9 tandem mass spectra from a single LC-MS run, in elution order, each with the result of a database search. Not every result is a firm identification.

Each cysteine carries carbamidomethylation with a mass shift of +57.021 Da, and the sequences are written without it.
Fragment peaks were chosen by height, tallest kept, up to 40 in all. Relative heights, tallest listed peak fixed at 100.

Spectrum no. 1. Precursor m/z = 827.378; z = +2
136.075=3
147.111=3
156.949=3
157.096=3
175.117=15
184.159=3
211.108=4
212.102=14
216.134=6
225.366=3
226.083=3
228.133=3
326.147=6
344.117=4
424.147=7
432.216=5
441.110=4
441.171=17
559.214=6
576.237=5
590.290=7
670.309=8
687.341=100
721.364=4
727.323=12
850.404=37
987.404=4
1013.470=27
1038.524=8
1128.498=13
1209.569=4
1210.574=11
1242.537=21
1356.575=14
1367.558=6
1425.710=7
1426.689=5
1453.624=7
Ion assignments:
mz,ion
136.075,imm Y
175.117,y1
212.102,internal-PN
326.147,internal-PNN
344.117,internal-NND
432.216,y3
441.171,internal-PNND
590.290,y5
670.309,y6-NH3
687.341,y6
727.323,y12^2
850.404,y7
1013.470,y8
1128.498,y9
1242.537,y10
1356.575,y11
1453.624,y12
Peptide: LSPNNDYYPGTQER
How sure: 99%
Chemical formula: C71H104N20O26
Bonds covered: 10 of 13
Stretches of unproven order: L1-S2, G10-T11, Q12-E13

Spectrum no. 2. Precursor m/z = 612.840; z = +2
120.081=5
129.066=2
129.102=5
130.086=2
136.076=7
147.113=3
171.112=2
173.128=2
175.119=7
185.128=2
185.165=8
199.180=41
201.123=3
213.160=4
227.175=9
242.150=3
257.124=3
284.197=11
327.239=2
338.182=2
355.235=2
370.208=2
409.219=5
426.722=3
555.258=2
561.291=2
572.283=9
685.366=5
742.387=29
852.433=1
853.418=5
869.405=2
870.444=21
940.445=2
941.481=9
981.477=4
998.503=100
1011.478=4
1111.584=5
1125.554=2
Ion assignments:
mz,ion
129.066,internal-GA
136.076,imm Y
171.112,internal-IG
175.119,y1
199.180,a2
227.175,b2
242.150,internal-IGA
257.124,internal-GAQ
284.197,b3
327.239,a4
338.182,y2
355.235,b4
370.208,internal-IGAQ
409.219,y3
555.258,y4-NH3
572.283,y4
685.366,y5
742.387,y6
853.418,y7-NH3
870.444,y7
941.481,y8
981.477,y9-NH3
998.503,y9
1111.584,y10
Peptide: LIGAQGLYAYR
How sure: 99%
Chemical formula: C57H89N15O15
Bonds covered: 10 of 10
Stretches of unproven order: none

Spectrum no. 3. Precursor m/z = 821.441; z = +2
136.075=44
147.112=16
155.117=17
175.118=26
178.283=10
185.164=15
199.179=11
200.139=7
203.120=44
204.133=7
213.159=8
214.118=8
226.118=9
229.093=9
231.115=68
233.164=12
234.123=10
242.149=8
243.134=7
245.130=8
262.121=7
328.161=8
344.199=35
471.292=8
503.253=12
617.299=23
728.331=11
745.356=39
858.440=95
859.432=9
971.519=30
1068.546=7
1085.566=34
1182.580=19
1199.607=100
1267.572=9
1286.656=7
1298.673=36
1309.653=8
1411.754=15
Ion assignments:
mz,ion
175.118,y1
185.164,internal-LV-CO
203.120,a2
213.159,internal-LV
214.118,internal-VN
229.093,internal-NN
231.115,b2
242.149,internal-LQ
245.130,internal-ML
328.161,internal-VNN
344.199,b3
503.253,y4
617.299,y5
728.331,y6-NH3
745.356,y6
858.440,y7
971.519,y8
1068.546,y9-NH3
1085.566,y9
1182.580,y10-NH3
1199.607,y10
1298.673,y11
1411.754,y12
Peptide: VMLVNNILQNAQER
How sure: 99%
Chemical formula: C69H120N22O22S
Bonds covered: 10 of 13
Stretches of unproven order: V1-M2, A11-E13

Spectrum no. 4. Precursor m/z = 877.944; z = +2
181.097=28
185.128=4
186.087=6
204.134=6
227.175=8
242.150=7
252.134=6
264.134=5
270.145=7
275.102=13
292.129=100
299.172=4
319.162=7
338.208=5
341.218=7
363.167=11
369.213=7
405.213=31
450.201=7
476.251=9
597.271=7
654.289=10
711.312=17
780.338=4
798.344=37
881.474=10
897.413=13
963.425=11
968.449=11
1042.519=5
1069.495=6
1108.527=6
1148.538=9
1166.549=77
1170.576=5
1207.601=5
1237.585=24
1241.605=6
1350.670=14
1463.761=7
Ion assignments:
mz,ion
185.128,internal-LA
186.087,internal-AGG
204.134,y2
227.175,internal-IL
242.150,internal-QI
252.134,internal-APT-H2O
264.134,a2
270.145,internal-APT
275.102,b2-NH3
292.129,b2
299.172,internal-AVAG
319.162,y3
369.213,internal-PTAV
405.213,b3
780.338,y8-H2O
798.344,y8
897.413,y9
968.449,y10
1069.495,y11
1148.538,y12-H2O
1166.549,y12
1237.585,y13
1350.670,y14
1463.761,y15
Peptide: YQILAPTAVAGGFM(+15.99)DGK
How sure: 99%
Chemical formula: C79H123N19O24S
Bonds covered: 10 of 16
Stretches of unproven order: Y1-Q2, A10-M14, G16-K17

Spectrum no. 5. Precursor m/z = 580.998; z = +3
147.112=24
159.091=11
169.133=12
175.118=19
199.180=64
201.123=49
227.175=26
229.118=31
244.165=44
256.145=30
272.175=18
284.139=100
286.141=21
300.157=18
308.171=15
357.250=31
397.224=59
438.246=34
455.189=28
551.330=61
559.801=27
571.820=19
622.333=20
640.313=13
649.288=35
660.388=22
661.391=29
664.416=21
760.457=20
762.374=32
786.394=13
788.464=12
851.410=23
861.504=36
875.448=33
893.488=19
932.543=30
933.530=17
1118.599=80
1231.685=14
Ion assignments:
mz,ion
147.112,y1
159.091,imm W
199.180,a2
227.175,b2
244.165,y2
308.171,internal-LGH
397.224,internal-LPW
438.246,y4
455.189,internal-PQND
551.330,y5
559.801,y10^2
622.333,internal-PWLPQ
664.416,y6
893.488,y8
1118.599,y10
1231.685,y11
Peptide: LLPWLPQNDILGHPK
How sure: 99%
Chemical formula: C83H129N21O20
Bonds covered: 9 of 14
Stretches of unproven order: P3-W4, P6-Q7, N8-D9, G12-H13

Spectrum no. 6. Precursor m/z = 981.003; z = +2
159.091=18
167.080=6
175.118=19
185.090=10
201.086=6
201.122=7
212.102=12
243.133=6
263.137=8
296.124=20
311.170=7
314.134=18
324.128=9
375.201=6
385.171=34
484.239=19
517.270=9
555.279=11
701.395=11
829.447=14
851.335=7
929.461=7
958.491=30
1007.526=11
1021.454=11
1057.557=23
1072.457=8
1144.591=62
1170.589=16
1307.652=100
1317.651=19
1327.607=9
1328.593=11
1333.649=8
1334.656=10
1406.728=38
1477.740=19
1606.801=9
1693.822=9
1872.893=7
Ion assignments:
mz,ion
167.080,internal-PS-H2O
175.118,y1
185.090,internal-PS
201.086,internal-EA
263.137,internal-VY
296.124,internal-PSE-H2O
314.134,internal-PSE
375.201,y3
385.171,internal-APSE
484.239,b5
517.270,y5
555.279,b6
701.395,y7
829.447,y8
958.491,y9
1057.557,y10
1144.591,y11
1307.652,y12
1406.728,y13
1477.740,y14
1606.801,y15
1693.822,y16
Peptide: VAPSEAVYSVEQAIAAAER
How sure: 99%
Chemical formula: C85H137N23O30
Bonds covered: 13 of 18
Stretches of unproven order: V1-P3, A13-I14, A17-E18

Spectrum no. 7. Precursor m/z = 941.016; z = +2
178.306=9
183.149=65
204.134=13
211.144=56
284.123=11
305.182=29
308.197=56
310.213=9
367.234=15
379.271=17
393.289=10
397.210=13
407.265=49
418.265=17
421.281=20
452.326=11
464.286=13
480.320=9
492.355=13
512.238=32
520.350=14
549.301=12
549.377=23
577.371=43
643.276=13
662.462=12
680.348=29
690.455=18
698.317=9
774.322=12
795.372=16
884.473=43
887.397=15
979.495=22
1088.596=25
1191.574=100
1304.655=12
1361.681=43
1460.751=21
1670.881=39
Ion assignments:
mz,ion
183.149,a2
204.134,y2
211.144,b2
284.123,internal-PDA
305.182,y3
308.197,b3
310.213,internal-PLV
367.234,internal-PLVG
397.210,internal-LPDA
407.265,internal-PPLV
418.265,y4
421.281,b4
464.286,internal-PPLVG
480.320,internal-PLVGL
492.355,a5
512.238,internal-PDALD
520.350,b5
549.301,y5
549.377,a6
577.371,b6
643.276,internal-PDALDM
662.462,a7
680.348,y6
690.455,b7
795.372,y7
884.473,y17^2
979.495,y9
1191.574,y11
1304.655,y12
1361.681,y13
1460.751,y14
1670.881,y16
Peptide: LPPLVGLPDALDMMLTGK
How sure: 99%
Chemical formula: C85H145N19O24S2
Bonds covered: 14 of 17
Stretches of unproven order: P8-D9, A10-L11, G17-K18

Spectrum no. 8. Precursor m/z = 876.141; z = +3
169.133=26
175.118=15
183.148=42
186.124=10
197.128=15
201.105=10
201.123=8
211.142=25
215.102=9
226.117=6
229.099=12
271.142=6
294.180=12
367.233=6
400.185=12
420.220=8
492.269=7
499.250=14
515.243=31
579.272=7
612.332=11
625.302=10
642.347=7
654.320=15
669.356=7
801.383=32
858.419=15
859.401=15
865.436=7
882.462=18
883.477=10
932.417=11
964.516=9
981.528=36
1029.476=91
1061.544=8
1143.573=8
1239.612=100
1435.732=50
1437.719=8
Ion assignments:
mz,ion
169.133,internal-VP-CO
175.118,y1
183.148,internal-PI-CO
197.128,internal-VP
201.105,internal-PM-CO
211.142,internal-PI
215.102,b2
229.099,internal-PM
294.180,internal-PVP
420.220,y4
499.250,b5
515.243,y9^2
612.332,b6
654.320,y6
669.356,b7
801.383,y7
865.436,b9-NH3
882.462,b9
932.417,y8
964.516,b10-NH3
981.528,b10
1029.476,y9
1061.544,b11-NH3
1239.612,y11
1435.732,y13
Peptide: VDVGQIGVNVPIPVPLPMFSFTGSR
How sure: 99%
Chemical formula: C121H192N30O33S
Bonds covered: 14 of 24
Stretches of unproven order: V1-D2, V3-Q5, V8-N9, P11-I12, P13-V14, P15-L16, S20-F21, T22-S24

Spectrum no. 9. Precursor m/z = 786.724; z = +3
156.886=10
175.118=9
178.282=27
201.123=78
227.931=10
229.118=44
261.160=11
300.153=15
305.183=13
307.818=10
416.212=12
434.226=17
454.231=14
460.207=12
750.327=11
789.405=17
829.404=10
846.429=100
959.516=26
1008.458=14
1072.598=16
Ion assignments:
mz,ion
201.123,a2
229.118,b2
300.153,b3
305.183,y3
416.212,y4-H2O
434.226,y4
454.231,b5-H2O
750.327,b7
789.405,y7
829.404,y8-NH3
846.429,y8
959.516,y9
1008.458,b9-H2O
1072.598,y10
Peptide: DLATAYDIYMELIGNLQEGTK
How sure: 55%
Could also be: DLATAYDIYMELLGNLQEGTK (confidence 30%)
These differ only by I and L, which have the same mass.

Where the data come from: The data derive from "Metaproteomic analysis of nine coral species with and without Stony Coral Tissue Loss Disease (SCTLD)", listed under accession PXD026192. Metaproteomic survey of the coral holobiont in nine reef-building coral species sampled as apparently healthy colonies or colonies with Stony Coral Tissue Loss Disease (SCTLD), to find molecular traits of disease progression shared across species. The runs here cover six species. Sample details: organism: Dichocoenia stokesii; material: coral nubbin (tissue with skeleton). The proteins underwent trypsin digestion. Instrument of acquisition: Orbitrap Fusion Lumos.